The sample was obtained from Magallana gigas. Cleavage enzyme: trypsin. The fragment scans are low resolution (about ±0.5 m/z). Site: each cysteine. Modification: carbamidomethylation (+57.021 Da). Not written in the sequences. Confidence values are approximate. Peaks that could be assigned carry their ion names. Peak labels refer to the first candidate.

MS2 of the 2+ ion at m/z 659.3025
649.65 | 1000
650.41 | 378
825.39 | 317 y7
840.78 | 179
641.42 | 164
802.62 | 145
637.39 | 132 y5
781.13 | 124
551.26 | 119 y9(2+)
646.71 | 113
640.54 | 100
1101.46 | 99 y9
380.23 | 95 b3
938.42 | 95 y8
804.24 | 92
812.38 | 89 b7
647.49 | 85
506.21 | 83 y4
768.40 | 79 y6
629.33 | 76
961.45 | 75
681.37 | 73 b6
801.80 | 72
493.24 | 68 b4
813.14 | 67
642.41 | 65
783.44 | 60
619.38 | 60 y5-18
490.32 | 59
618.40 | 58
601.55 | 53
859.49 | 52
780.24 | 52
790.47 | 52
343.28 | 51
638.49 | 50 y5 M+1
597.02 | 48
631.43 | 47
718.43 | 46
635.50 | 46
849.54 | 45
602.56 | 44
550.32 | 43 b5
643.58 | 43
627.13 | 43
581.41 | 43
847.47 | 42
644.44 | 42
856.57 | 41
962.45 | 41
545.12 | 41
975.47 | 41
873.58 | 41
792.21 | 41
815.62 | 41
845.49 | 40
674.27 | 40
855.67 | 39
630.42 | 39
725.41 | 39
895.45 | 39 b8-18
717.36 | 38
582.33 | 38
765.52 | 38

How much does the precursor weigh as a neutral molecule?
It comes to 1316.590 Da, via (m/z − 1.00728) × 2.

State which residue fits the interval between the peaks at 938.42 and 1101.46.
Gap of 163.04 observed, consistent with residue mass 163.06 for tyrosine (Y).

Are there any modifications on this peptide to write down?
No modifications to list.

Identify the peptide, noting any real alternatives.
1. SEYLGMMTVMR (confidence 99%)

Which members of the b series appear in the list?
b3, b4, b5, b6 and b7.

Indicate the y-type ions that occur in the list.
y4, y5, y6, y7, y8 and y9.